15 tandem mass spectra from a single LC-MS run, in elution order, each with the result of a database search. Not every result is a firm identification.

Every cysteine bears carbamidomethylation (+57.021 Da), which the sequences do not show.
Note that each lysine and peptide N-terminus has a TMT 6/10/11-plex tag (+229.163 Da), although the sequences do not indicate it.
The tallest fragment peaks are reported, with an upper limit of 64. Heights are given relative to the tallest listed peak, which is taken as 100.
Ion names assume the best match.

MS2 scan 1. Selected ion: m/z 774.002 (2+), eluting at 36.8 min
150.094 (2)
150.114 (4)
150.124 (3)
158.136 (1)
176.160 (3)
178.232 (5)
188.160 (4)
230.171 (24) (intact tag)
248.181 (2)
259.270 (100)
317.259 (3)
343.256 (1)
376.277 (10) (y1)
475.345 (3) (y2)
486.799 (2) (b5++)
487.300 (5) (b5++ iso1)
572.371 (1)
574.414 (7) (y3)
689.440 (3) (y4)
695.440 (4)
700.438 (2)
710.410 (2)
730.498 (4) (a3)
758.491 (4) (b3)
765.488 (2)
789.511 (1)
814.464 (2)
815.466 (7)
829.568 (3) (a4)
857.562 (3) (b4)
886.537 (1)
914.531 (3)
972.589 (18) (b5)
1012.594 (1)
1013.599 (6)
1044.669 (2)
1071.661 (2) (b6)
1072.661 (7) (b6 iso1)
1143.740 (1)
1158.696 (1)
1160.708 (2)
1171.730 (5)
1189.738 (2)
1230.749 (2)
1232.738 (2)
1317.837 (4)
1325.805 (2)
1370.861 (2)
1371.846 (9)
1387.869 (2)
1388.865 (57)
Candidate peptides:
- GNKVDVVK picked at isotope +1, probability 98%
Modified residues: only the fixed ones; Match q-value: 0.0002; Organism: Bacillus subtilis; Observed mass: 1545.989 Da (M+1 peak)

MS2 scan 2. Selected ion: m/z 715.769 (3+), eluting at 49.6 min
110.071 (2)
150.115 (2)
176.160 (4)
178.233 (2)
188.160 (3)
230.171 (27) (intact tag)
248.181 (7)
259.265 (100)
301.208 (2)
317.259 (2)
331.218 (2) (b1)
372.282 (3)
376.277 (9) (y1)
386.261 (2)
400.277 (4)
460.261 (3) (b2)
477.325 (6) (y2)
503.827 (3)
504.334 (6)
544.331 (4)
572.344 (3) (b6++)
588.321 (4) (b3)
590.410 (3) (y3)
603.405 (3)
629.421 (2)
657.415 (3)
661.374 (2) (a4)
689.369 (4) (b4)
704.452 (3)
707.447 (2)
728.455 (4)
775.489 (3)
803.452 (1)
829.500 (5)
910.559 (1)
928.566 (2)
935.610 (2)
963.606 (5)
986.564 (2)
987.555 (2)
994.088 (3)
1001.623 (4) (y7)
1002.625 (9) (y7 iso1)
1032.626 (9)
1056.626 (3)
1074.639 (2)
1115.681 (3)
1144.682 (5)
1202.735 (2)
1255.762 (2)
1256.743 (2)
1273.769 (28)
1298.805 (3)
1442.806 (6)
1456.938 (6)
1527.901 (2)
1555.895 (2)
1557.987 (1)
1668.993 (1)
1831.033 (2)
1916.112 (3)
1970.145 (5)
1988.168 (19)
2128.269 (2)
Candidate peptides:
- TEQTPKPSNLITK picked at isotope +1, probability 90%
Modified residues: only the fixed ones; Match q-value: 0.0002; Organism: Bacillus subtilis; Observed mass: 2144.285 Da (M+1 peak)

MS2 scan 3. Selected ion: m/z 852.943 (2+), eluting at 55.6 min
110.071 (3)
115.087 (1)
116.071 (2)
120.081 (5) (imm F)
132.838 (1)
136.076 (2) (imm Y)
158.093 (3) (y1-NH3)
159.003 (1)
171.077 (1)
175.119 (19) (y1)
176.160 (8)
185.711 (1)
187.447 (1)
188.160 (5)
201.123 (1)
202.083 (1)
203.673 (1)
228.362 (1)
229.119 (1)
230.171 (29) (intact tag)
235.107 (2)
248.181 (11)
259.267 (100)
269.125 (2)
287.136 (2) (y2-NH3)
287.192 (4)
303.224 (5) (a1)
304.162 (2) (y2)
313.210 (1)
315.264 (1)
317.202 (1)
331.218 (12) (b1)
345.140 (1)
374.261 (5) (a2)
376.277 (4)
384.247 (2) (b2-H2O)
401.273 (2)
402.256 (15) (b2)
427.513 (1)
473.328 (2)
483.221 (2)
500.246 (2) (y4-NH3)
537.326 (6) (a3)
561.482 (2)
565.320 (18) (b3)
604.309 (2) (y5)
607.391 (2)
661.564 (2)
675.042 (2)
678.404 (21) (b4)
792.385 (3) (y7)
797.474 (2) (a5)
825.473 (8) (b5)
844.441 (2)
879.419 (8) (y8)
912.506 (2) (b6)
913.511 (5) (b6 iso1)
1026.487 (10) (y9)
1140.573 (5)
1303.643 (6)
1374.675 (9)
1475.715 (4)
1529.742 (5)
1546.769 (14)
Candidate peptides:
- TAYLFSSTSNVER picked at isotope +1, probability 99%
Modified residues: only the fixed ones; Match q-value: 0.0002; Organism: Bacillus subtilis; Observed mass: 1703.871 Da (M+1 peak)

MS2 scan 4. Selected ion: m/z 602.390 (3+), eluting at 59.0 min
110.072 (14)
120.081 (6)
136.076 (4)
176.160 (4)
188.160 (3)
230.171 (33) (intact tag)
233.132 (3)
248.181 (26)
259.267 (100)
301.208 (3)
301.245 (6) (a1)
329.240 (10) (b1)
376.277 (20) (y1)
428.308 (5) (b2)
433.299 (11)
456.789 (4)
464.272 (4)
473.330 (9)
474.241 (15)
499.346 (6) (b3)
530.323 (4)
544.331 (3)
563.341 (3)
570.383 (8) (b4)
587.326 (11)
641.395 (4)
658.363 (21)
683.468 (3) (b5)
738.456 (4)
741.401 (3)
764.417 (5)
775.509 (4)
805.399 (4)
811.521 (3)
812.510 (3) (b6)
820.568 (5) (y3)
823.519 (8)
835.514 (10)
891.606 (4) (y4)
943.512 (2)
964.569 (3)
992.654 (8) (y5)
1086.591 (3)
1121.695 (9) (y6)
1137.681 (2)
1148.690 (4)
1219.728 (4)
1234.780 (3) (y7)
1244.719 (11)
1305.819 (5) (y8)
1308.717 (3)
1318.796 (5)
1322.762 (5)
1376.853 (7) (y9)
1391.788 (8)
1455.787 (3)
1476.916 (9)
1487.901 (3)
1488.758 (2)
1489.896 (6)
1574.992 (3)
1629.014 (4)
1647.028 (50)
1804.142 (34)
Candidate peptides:
- VVAAIETASKK picked at isotope +1, probability 99%
Modified residues: only the fixed ones; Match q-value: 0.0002; Organism: Bacillus subtilis; Observed mass: 1804.148 Da (M+1 peak)

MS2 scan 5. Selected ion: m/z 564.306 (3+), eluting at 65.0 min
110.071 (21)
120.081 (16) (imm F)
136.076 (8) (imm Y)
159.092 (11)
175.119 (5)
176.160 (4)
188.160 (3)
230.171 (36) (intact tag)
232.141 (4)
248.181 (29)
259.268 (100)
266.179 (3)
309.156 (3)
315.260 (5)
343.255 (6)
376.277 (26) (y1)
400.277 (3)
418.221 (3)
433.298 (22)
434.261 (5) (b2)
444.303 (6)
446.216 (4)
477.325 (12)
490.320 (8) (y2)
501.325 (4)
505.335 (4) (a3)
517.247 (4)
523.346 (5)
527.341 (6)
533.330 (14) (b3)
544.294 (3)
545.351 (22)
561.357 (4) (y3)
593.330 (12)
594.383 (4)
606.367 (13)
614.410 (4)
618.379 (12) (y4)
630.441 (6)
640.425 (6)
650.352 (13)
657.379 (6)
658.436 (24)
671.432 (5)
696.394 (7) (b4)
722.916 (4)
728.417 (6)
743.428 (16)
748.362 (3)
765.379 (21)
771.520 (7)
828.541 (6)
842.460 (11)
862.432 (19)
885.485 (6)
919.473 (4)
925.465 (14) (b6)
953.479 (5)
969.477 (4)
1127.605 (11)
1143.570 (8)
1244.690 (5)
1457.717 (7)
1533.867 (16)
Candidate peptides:
- FGVYNDFGANK picked at isotope +1, probability 99%
Modified residues: only the fixed ones; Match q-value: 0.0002; Organism: Bacillus subtilis; Observed mass: 1689.896 Da (M+1 peak)

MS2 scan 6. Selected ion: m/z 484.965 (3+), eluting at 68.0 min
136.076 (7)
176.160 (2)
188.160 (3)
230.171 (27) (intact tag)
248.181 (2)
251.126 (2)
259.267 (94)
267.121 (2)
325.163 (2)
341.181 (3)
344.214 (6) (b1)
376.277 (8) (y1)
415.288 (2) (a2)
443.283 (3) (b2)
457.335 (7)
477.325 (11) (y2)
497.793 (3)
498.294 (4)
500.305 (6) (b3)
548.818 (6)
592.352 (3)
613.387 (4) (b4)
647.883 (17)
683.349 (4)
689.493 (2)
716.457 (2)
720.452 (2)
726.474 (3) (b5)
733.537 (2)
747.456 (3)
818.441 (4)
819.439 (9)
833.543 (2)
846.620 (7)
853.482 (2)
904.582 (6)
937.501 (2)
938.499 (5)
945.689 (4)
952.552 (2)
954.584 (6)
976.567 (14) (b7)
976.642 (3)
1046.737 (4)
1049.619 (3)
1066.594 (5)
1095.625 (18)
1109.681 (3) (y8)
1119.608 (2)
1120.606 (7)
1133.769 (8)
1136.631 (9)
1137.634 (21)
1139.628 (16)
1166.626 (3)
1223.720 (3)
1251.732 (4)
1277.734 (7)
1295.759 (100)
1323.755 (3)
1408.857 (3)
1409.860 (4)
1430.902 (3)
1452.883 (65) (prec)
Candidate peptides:
- NVGILLDTK and a sodium ion in place of a proton (+21.982 Da), position not fixed by the fragments, probability 40%
Observed mass: 1451.873 Da

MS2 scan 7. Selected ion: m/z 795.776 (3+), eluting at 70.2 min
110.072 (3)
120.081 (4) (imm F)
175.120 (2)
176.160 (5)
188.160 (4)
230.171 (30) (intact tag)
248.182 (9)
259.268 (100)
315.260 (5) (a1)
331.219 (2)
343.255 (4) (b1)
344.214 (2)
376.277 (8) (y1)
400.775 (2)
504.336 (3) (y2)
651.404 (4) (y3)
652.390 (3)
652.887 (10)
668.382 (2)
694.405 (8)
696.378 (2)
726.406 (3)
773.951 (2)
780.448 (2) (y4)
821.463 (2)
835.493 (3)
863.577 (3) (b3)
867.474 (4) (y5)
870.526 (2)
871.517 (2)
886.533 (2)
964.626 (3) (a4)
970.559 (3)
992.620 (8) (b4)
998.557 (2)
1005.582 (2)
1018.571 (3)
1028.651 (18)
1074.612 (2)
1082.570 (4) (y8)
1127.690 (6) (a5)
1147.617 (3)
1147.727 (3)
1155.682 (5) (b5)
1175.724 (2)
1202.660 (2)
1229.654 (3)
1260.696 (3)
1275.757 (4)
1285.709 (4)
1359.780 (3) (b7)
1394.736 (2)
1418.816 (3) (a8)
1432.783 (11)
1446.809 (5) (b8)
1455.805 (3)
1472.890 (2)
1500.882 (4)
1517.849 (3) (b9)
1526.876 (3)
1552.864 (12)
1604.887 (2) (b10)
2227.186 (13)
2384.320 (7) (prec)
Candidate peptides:
- LYKEYFGSASEFQK picked at isotope +1, probability 99%
Modified residues: only the fixed ones; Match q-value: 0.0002; Organism: Bacillus subtilis; Observed mass: 2384.306 Da (M+1 peak)

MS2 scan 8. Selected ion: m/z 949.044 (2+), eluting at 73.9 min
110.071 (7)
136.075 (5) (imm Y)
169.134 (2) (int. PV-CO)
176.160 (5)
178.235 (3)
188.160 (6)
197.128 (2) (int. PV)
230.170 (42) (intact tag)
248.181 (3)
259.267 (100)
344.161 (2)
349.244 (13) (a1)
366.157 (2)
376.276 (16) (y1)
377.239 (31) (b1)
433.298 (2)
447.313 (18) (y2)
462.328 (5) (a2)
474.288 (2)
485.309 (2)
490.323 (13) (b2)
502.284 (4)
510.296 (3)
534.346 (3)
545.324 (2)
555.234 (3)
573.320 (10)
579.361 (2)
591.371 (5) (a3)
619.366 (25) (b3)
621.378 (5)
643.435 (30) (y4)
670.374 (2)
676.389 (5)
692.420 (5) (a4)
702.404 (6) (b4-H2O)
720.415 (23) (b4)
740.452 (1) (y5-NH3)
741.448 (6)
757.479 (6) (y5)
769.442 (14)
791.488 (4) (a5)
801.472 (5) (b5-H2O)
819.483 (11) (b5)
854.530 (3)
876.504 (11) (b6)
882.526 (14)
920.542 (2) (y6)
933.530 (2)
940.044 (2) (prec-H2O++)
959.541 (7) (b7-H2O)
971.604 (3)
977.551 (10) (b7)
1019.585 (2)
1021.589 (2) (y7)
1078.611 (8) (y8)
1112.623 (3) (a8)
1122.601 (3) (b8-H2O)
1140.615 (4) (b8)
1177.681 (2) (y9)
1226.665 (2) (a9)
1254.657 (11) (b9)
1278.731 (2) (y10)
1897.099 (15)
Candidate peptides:
- FIETVGTYNPVAK, probability 99%
Modified residues: only the fixed ones; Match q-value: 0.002; Organism: Bacillus subtilis; Observed mass: 1896.073 Da

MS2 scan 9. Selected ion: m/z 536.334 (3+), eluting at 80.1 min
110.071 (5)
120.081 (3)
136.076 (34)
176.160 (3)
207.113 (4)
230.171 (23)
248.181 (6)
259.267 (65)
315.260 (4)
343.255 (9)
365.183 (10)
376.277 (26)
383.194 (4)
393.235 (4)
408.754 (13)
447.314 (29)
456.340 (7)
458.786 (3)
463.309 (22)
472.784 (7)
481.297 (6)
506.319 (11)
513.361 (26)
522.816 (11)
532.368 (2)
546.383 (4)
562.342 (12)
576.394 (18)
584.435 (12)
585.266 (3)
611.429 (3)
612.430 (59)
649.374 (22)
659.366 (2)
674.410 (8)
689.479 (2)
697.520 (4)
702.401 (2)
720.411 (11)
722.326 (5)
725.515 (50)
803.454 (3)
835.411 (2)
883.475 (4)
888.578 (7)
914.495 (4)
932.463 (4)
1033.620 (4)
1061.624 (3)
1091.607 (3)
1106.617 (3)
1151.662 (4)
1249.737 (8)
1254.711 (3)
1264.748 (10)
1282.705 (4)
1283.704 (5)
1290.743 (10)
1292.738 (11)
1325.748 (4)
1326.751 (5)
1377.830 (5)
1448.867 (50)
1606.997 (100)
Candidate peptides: unknown
Observed mass: 1605.980 Da

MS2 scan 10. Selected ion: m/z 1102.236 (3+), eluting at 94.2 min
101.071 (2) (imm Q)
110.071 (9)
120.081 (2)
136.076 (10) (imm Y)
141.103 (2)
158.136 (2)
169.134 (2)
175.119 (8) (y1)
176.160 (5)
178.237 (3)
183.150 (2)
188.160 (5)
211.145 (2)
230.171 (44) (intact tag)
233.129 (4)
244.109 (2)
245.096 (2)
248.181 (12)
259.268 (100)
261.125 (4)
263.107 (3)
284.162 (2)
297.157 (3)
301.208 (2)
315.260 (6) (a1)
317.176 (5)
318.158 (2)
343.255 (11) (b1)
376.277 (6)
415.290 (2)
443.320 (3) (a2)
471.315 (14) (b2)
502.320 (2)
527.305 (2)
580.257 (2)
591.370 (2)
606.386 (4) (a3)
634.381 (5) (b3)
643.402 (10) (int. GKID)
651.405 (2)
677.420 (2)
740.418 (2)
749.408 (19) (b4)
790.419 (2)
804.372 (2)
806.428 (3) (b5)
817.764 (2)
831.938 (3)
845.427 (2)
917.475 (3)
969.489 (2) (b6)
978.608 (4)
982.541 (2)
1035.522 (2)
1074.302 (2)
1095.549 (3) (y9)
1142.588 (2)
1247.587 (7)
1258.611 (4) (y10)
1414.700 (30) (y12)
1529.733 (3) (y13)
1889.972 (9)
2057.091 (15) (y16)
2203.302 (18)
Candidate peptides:
- LQYN[Deamidated]GYYNGKIDGVYGWGTYWAVR picked at isotope +2, probability 90%
Modified residues: deamidation on N4; Organism: Bacillus subtilis; Observed mass: 3303.686 Da (M+2 peak)

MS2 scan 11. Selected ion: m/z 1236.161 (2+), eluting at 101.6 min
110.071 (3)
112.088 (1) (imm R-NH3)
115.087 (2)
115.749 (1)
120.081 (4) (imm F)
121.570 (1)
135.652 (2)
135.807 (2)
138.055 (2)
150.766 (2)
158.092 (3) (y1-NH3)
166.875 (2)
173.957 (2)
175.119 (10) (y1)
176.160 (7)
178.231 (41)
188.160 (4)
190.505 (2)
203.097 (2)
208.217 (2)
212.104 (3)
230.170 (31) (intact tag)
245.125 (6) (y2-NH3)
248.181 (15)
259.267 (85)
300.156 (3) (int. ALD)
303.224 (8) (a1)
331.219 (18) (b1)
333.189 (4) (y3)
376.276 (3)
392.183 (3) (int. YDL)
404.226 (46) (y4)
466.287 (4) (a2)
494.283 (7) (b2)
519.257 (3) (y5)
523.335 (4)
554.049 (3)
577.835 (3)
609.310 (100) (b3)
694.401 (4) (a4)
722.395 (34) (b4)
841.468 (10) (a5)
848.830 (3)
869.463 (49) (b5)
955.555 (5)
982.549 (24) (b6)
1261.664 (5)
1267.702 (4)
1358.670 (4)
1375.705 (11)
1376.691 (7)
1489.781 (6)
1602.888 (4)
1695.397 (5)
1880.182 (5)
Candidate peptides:
- TYDLFIIGGGITGAGTALDAASR picked at isotope +2, probability 90%
Modified residues: only the fixed ones; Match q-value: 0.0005; Organism: Bacillus subtilis; Observed mass: 2470.307 Da (M+2 peak)

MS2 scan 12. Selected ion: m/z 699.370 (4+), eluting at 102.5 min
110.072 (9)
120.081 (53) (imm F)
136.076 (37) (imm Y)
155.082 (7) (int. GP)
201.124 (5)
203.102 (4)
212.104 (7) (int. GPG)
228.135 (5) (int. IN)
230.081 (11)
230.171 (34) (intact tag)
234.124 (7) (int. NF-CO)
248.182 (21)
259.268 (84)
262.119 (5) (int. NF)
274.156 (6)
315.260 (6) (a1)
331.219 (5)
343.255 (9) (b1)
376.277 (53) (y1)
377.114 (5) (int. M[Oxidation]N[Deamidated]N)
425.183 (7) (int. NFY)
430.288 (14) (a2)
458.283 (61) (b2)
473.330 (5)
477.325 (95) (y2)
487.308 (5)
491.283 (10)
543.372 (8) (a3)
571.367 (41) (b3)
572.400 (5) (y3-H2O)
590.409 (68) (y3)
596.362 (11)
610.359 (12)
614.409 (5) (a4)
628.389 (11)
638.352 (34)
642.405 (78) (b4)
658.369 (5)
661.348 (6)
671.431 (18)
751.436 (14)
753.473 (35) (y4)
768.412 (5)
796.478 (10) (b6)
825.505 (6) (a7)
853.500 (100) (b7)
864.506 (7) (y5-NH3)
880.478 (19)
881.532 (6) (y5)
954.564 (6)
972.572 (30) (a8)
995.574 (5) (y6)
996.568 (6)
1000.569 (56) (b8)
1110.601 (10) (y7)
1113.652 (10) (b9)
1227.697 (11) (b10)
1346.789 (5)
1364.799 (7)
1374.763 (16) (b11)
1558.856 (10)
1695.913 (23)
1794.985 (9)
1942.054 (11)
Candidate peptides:
- LDIAGPGFINFYM[Oxidation]N[Deamidated]NQYLTK, probability 55%
- LDIAGPGFINFYM[Oxidation]NN[Deamidated]QYLTK, probability 30%
Organism: Bacillus subtilis; Observed mass: 2793.451 Da

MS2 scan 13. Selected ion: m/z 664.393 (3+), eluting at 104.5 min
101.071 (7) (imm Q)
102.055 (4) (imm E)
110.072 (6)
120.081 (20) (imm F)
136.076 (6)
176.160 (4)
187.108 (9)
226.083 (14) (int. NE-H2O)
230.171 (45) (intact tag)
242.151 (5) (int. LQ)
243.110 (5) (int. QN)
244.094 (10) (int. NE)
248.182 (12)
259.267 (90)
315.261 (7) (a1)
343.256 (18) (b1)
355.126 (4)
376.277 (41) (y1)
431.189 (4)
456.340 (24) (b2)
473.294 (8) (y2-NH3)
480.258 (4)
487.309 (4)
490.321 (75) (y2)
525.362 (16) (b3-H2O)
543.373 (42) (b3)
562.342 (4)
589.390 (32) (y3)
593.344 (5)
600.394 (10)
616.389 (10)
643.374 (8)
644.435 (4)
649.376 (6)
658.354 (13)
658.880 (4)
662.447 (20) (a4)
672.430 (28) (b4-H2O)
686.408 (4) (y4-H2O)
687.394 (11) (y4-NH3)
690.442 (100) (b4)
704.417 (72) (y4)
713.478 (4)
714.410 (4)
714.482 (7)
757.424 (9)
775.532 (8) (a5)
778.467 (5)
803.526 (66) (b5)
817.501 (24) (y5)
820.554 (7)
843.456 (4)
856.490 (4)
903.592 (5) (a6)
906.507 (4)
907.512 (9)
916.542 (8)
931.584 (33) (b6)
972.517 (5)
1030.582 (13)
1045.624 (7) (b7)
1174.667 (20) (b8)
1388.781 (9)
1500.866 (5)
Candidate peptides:
- LISFLQNELN[Deamidated]VNK, probability 99%
Modified residues: deamidation on N10; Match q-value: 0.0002; Organism: Bacillus subtilis; Observed mass: 1990.157 Da

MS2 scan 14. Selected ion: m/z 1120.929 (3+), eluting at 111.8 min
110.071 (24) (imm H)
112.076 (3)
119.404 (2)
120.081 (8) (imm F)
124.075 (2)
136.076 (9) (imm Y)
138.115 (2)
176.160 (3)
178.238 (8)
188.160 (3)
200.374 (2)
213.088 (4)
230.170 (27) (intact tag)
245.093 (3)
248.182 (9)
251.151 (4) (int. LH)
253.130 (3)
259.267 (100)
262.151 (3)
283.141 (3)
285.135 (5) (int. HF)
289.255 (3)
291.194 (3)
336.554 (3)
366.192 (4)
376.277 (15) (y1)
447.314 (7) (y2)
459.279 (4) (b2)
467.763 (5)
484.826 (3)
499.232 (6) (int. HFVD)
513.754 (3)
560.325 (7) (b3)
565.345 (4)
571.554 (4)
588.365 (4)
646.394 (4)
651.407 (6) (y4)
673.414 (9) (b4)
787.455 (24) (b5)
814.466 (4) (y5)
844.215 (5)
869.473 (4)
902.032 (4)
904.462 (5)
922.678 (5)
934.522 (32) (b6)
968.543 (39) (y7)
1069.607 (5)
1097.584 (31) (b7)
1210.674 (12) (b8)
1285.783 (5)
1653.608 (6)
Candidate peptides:
- TQTLNFYIINDELHFVDVPGYGFAK picked at isotope +1, probability 95%
Modified residues: only the fixed ones; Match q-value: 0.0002; Organism: Bacillus subtilis; Observed mass: 3359.765 Da (M+1 peak)

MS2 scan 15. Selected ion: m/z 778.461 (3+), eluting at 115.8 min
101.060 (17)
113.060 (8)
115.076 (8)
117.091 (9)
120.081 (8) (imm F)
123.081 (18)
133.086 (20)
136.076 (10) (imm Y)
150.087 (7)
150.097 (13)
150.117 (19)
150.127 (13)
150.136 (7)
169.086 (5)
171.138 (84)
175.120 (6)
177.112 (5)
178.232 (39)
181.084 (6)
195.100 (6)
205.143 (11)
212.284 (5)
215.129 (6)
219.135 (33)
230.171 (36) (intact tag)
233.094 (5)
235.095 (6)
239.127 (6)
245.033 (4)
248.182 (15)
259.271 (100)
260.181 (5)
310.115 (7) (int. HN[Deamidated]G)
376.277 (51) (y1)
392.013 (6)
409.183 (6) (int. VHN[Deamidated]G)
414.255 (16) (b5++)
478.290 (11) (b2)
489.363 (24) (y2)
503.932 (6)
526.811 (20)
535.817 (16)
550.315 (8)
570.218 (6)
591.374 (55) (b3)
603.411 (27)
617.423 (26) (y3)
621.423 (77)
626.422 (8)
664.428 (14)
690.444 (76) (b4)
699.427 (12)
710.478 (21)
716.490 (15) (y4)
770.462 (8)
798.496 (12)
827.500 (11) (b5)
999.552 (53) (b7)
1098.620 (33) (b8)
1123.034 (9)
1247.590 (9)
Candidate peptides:
- FTLVHN[Deamidated]GVIENYVQLK, probability 90%
Modified residues: deamidation on N6; Organism: Bacillus subtilis; Observed mass: 2332.361 Da

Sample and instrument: Sample from Bacillus subtilis PY79. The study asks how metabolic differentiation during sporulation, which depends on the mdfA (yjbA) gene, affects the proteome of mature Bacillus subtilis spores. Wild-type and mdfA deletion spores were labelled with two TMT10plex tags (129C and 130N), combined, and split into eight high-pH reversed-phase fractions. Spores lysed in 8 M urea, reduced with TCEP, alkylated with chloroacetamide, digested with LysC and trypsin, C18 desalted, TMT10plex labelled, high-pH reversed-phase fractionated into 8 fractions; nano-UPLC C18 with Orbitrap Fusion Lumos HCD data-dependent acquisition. Sample details: strain: PY79; material: mature spores; extract: high pH reversed-phase peptide fraction; fraction: 6. The peptides come from proteins digested with trypsin.